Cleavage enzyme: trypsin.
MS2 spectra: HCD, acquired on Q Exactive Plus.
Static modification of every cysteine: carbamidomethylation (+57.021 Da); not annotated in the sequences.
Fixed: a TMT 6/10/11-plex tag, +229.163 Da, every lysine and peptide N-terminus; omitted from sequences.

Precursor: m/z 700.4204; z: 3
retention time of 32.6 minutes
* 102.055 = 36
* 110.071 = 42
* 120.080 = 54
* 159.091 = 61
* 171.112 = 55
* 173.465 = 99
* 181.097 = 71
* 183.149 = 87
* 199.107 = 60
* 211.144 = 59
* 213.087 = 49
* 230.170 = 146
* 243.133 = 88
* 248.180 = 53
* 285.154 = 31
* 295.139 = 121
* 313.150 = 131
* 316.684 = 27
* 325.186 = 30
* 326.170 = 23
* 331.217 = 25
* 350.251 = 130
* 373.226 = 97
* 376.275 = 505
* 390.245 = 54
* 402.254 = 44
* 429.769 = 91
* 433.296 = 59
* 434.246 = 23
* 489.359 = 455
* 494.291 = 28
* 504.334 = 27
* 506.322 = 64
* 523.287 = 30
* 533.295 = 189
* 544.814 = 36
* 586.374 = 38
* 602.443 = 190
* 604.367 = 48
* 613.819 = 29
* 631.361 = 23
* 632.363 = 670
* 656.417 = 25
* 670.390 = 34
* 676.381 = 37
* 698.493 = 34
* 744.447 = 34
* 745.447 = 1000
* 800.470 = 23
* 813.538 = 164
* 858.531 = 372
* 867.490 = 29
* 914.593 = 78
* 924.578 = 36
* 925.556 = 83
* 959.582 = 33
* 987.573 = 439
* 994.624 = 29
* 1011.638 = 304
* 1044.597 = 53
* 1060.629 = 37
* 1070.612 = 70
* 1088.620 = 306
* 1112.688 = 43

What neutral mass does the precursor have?
Multiplying (m/z − 1.00728) by 3 gives a neutral mass of 2098.239 Da.

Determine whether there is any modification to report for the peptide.
None to report.

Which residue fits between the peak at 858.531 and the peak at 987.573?
Subtraction gives 129.042, which matches the residue mass of glutamate (E) (129.043).

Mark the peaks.
immonium E: 102.055
internal-TP-CO: 171.112
internal-TP-H2O: 181.097
internal-PL-CO: 183.149
internal-TP: 199.107
internal-PL: 211.144
cleaved tag: 230.170
internal-LE: 243.133
internal-PTN-H2O: 295.139
internal-PTN: 313.150
internal-NPL: 325.186
b1: 331.217
y4++: 350.251
y1: 376.275
b2: 402.254
y2: 489.359
y7++: 506.322
internal-PTNPL: 523.287
b3: 533.295
y3: 602.443
a4: 604.367
b4: 632.363
b5: 745.447
y5: 813.538
b6: 858.531
y6: 914.593
a7: 959.582
b7: 987.573
y7: 1011.638
a8: 1060.629
b8-H2O: 1070.612
b8: 1088.620
y8: 1112.688

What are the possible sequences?
* TAMVLLETPTNPLIK - 99%

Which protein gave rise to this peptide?
Cystathionine beta-lyase (CTHT_0034240, G0S655, Chaetomium thermophilum), residues 175 to 189.

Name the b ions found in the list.
b1, b2, b3, b4, b5, b6, b7 and b8.

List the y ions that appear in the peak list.
y1, y2, y3, y4, y5, y6, y7 and y8.